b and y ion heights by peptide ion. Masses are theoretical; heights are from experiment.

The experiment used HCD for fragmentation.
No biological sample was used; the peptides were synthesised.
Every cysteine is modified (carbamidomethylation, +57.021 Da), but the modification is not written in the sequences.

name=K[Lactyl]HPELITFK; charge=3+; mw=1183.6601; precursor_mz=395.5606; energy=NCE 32
147.113=84.1% "y1"
198.118=1.9% "y3^2"
254.660=25.0% "y4^2"
282.642=18.6% "b4^2"
294.181=49.2% "y2"
311.202=7.3% "y5^2"
338.182=100.0% "b2"
339.184=30.1% "b5^2"
395.727=73.9% "b6^2"
424.250=1.3% "y7^2"
435.235=11.2% "b3"
492.779=7.4% "y8^2"
508.313=43.3% "y4"
564.278=72.6% "b4"
621.397=32.2% "y5"
677.362=41.7% "b5"
750.440=13.2% "y6"
//

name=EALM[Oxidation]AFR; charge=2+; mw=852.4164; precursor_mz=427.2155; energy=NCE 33
175.119=100.0% "y1"
201.087=0.7% "b2"
270.634=4.8% "y4^2"
322.187=37.4% "y2"
393.224=98.6% "y3"
540.260=28.4% "y4"
//

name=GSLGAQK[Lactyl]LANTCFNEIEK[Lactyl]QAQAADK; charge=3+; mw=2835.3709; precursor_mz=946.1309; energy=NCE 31
145.061=10.8% "b2"
147.113=38.1% "y1"
258.145=34.3% "b3"
315.166=21.2% "b4"
333.177=27.2% "y3"
386.203=28.1% "b5"
404.214=52.1% "y4"
414.235=5.2% "b8^2"
449.753=14.3% "b9^2"
514.262=37.5% "b6"
532.273=25.6% "y5"
557.299=15.5% "b11^2"
587.309=40.8% "y10^2"
603.310=34.3% "y6"
637.314=3.7% "b12^2"
710.848=3.4% "b13^2"
714.378=80.9% "b7"
731.368=39.6% "y7"
782.386=37.3% "y13^2"
827.462=2.9% "b8"
862.401=7.2% "y14^2"
888.933=3.7% "b16^2"
898.499=7.5% "b9"
931.484=42.2% "y8"
969.947=8.0% "y16^2"
1012.542=3.3% "b10"
1060.527=46.2% "y9"
1117.542=7.8% "b19^2"
1153.060=1.5% "b20^2"
1173.611=15.8% "y10"
1217.089=16.5% "b21^2"
1252.608=4.9% "b22^2"
1273.620=49.4% "b12"
1302.654=2.7% "y11"
1416.697=2.9% "y12"
1420.689=100.0% "b13"
1563.765=19.8% "y13"
1663.774=6.9% "b15"
//

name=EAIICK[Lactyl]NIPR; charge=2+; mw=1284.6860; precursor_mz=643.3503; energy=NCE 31
175.119=100.0% "y1"
201.087=52.5% "b2"
272.172=68.2% "y2"
314.171=33.1% "b3"
350.211=0.3% "y5^2"
385.256=6.6% "y3"
427.255=4.6% "b4"
486.768=1.9% "y7^2"
499.299=16.2% "y4"
699.415=21.7% "y5"
972.530=4.9% "y7"
//

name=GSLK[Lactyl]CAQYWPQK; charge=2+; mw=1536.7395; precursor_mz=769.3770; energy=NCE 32
145.061=1.3% "b2"
147.113=10.4% "y1"
258.145=14.5% "b3"
275.171=12.7% "y2"
372.224=100.0% "y3"
425.216=0.3% "y6^2"
458.261=7.2% "b4"
558.303=25.3% "y4"
583.769=0.7% "b9^2"
721.367=9.5% "y5"
817.387=1.9% "b7"
849.425=5.8% "y6"
920.462=17.1% "y7"
980.451=0.4% "b8"
1263.583=0.1% "b10"
1480.725=0.5% "y11"
//

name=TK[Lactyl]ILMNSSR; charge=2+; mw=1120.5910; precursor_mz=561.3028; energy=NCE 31
175.119=100.0% "y1"
262.151=1.1% "y2"
302.171=61.6% "b2"
349.183=1.3% "y3"
387.215=18.8% "b6^2"
415.255=20.4% "b3"
463.226=11.1% "y4"
474.247=0.4% "b8^2"
510.779=1.0% "y8^2"
528.339=2.8% "b4"
594.266=20.2% "y5"
707.350=51.2% "y6"
820.435=59.6% "y7"
860.455=0.9% "b7"
947.487=0.4% "b8"
1020.551=2.2% "y8"
//

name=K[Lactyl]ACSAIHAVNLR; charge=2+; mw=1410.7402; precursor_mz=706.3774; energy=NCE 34
175.119=8.6% "y1"
272.160=4.9% "b2"
288.203=0.8% "y2"
355.209=0.9% "y6^2"
402.246=3.1% "y3"
447.269=100.0% "y8^2"
501.314=3.3% "y4"
572.352=6.7% "y5"
709.410=14.0% "y6"
822.494=5.8% "y7"
893.532=4.3% "y8"
980.564=6.1% "y9"
//

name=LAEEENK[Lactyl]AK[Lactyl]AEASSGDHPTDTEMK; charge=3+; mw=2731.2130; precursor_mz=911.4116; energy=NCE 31
147.113=83.5% "y1"
185.128=100.0% "b2"
278.153=54.2% "y2"
314.171=32.6% "b3"
407.196=8.8% "y3"
443.214=17.9% "b4"
479.230=2.3% "b8^2"
479.719=3.0% "y8^2"
508.244=37.0% "y4"
537.232=3.8% "y9^2"
565.743=1.4% "y10^2"
572.256=14.1% "b5"
579.288=3.6% "b9^2"
609.259=17.4% "y11^2"
623.271=9.6% "y5"
652.775=14.5% "y12^2"
679.328=1.1% "b11^2"
686.299=6.2% "b6"
688.293=22.8% "y13^2"
724.318=13.1% "y6"
752.815=11.6% "y14^2"
788.333=55.8% "y15^2"
821.371=70.8% "y7"
830.389=1.8% "b15^2"
886.415=16.6% "b7"
887.903=2.4% "b16^2"
888.391=32.8% "y16^2"
923.910=61.6% "y17^2"
956.432=4.4% "b17^2"
957.452=8.5% "b8"
958.430=19.8% "y8"
1023.968=10.6% "y18^2"
1073.457=6.9% "y9"
1080.989=13.7% "y19^2"
1130.478=12.6% "y10"
1145.511=25.6% "y20^2"
1157.568=3.0% "b9"
1163.520=3.4% "b21^2"
1210.032=2.4% "y21^2"
1217.510=13.7% "y11"
1274.553=17.3% "y22^2"
1304.542=17.0% "y12"
1310.072=1.8% "y23^2"
1357.648=0.4% "b11"
1375.579=16.8% "y13"
1504.622=14.3% "y14"
1575.659=16.7% "y15"
1775.775=2.2% "y16"
1846.812=2.4% "y17"
//